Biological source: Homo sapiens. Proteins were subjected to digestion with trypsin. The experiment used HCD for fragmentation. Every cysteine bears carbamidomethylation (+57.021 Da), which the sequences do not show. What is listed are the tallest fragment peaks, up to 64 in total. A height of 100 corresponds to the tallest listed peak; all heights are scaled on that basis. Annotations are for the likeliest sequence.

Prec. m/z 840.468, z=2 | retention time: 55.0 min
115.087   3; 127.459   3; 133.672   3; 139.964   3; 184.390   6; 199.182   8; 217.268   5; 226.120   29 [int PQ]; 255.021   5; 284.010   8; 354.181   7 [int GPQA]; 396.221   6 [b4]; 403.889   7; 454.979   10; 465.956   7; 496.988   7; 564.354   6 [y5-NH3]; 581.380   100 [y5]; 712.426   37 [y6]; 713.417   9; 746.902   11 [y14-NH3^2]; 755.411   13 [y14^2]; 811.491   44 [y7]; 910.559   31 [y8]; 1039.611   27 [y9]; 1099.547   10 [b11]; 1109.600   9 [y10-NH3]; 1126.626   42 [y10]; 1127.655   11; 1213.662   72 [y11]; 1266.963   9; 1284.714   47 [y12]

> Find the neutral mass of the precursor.
1678.921 Da, the result of (m/z minus 1.00728) times 2.

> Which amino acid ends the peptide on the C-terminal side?
Arginine, symbol R.

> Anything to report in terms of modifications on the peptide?
Yes; deamidation on Q8.

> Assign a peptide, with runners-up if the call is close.
LGPQASSQ[Deamidated]VVMPPLVR
How sure: near certain

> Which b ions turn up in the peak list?
b4 and b11.

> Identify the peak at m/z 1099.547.
The peak at m/z 1099.547 belongs to b11, i.e. the first 11 residues (LGPQASSQVVM), charge 1+.